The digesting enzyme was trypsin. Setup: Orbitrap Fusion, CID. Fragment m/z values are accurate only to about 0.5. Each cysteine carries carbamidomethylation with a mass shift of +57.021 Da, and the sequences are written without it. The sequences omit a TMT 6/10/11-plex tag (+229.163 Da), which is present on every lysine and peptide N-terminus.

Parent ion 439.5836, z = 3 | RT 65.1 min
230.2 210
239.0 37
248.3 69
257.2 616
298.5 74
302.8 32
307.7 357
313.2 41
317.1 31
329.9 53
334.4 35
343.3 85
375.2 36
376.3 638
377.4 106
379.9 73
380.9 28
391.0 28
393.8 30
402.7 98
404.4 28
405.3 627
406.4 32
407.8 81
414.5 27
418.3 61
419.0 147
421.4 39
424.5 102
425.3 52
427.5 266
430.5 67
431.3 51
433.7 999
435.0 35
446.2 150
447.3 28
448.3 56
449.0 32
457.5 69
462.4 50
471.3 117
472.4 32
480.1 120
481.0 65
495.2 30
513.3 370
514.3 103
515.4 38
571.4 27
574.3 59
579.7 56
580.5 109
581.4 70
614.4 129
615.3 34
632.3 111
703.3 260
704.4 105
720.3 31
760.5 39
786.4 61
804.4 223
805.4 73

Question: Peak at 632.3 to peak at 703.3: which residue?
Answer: gap=71.0; residue=alanine (A); residue mass=71.0

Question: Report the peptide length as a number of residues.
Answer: The peptide has 7 residues.

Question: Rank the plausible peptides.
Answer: SEWATHK - very high

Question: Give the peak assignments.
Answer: 257.2 y2 2+, 307.7 y3 2+, 317.1 b1, 343.3 y4 2+ or b4-H2O 2+, 376.3 y1, 377.4 y1 isotope, 402.7 b5 2+, 418.3 a2, 433.7 prec-H2O 3+, 446.2 b2, 447.3 b2 isotope, 471.3 b6 2+, 513.3 y2, 514.3 y2 isotope, 614.4 y3, 615.3 y3 isotope, 632.3 b3, 703.3 b4, 704.4 b4 isotope, 786.4 b5-H2O, 804.4 b5, 805.4 b5 isotope

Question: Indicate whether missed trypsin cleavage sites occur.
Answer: None present.